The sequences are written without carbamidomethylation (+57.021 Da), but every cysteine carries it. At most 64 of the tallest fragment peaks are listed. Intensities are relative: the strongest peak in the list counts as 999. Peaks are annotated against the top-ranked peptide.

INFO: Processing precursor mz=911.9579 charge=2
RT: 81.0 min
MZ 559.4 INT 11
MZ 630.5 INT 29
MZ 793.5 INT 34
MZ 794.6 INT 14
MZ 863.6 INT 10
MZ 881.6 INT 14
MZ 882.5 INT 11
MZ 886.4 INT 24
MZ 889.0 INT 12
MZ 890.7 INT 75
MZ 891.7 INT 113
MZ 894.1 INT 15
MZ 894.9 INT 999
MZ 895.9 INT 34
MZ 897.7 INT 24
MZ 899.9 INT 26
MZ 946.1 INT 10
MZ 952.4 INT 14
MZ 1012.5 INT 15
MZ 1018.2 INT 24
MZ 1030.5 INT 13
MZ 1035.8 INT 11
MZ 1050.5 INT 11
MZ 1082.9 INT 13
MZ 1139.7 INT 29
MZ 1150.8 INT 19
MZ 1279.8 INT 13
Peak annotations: 559.4 y4, 630.5 y5, 793.5 y6, 1030.5 b9, 1012.5 b9-H2O, 794.6 y6 isotope
Best candidate: SIDDLEDELYAQK(carb)LK (35%); SIDDLEDELYAQKLK(carb) (5%)

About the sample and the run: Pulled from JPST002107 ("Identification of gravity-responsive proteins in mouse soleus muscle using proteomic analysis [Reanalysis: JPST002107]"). Organism(s): Mus musculus. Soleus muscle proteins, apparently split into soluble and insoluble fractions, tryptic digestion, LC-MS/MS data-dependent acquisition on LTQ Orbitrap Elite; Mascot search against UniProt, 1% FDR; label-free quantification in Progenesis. Experimental condition: strain: C57BL/6J; material: soleus muscle; treatment: hindlimb unloading. Proteins were proteolysed with trypsin. Source instrument: LTQ Orbitrap Elite. Low-resolution MS/MS; allow 0.5 m/z on fragment masses.